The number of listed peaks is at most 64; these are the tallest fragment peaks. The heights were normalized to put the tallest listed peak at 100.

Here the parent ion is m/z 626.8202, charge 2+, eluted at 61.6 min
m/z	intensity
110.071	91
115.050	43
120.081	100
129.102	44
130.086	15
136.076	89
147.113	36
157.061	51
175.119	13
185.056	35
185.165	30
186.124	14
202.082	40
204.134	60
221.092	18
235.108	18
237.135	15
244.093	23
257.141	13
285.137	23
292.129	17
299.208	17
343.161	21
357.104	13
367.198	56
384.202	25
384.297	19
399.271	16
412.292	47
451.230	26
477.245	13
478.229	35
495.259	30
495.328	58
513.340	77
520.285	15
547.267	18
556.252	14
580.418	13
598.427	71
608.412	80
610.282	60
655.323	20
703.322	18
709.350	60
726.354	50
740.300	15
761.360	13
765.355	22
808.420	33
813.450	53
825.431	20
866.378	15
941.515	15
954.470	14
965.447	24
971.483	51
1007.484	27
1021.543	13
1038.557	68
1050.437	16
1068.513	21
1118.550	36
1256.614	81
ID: LANEVAFFADR, high
Formula: C57H85N15O17; Calculated mass: 1251.6248 Da; Precursor error: +0.8 ppm; Share of listed intensity explained: 11%; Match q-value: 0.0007; Observed mass: 1251.626 Da
Matched peaks:
immonium F	120.081
y1	175.119
y5	655.323
y6	726.354
y7	825.431
y8	954.470
y9	1068.513

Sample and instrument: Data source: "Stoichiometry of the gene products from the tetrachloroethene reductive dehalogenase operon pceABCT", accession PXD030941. The protease here was trypsin. The measurements were made on Orbitrap Exploris 480.